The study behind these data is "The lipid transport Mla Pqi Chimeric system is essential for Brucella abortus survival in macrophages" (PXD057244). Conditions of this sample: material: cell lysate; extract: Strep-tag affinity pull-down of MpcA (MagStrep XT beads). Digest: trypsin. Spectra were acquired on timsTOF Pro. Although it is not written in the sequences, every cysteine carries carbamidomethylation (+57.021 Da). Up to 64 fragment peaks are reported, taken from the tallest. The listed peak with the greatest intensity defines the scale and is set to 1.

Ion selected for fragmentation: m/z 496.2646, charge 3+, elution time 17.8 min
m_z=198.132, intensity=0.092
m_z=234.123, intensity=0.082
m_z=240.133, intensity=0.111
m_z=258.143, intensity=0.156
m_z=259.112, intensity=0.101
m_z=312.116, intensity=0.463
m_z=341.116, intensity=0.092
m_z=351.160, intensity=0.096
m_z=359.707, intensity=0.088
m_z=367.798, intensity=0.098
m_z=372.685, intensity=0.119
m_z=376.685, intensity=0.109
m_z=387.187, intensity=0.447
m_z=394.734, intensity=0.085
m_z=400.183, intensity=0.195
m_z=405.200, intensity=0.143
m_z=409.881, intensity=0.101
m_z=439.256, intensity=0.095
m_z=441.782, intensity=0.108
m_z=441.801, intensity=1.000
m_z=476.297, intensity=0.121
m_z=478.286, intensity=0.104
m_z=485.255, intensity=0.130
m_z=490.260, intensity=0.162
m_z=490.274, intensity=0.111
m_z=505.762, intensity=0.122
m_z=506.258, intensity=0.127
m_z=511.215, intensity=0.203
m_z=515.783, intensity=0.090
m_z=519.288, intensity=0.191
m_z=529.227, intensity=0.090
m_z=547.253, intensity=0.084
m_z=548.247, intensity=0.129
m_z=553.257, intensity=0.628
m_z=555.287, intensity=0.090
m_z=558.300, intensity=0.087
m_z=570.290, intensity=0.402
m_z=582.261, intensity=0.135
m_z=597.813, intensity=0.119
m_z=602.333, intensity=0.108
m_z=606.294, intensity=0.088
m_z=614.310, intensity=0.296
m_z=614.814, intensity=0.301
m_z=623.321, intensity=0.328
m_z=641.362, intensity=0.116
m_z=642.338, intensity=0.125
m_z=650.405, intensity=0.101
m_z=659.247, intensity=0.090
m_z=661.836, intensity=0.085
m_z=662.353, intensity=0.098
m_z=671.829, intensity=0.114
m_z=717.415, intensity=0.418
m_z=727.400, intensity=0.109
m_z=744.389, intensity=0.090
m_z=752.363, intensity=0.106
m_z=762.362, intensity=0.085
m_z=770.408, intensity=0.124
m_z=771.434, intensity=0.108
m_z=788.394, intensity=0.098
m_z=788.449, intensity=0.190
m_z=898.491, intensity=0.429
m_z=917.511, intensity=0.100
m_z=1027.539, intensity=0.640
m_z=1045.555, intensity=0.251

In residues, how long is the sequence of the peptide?
13 amino acid residues.

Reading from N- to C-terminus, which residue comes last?
K, lysine.

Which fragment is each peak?
405.200 y3
717.415 y6
788.449 y7
394.734 y7++
1045.555 y9
623.321 y11++
485.255 b9++
258.143 y2-H2O
387.187 y3-H2O
771.434 y7-NH3
1027.539 y9-H2O
614.310 y11-H2O++
614.814 y11-NH3++
752.363 b7-H2O
661.836 b12-H2O++
490.260 p-H2O+++
400.183 internal AEQA

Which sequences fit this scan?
{"QLEAEQAAKIEEK": "high, 99%"}

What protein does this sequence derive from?
Large ribosomal subunit protein bL19 (rplS, Q57AY9), residues 7 to 19.

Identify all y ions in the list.
y3, y6, y7, y9 and y11.

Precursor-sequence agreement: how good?
m/z calculated: 496.2631. Resulting error: +3.0 ppm.

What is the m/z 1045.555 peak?
m/z 1045.555 is assigned as y9, that is, the last 9 residues (EQAAKIEEK), charge 1+.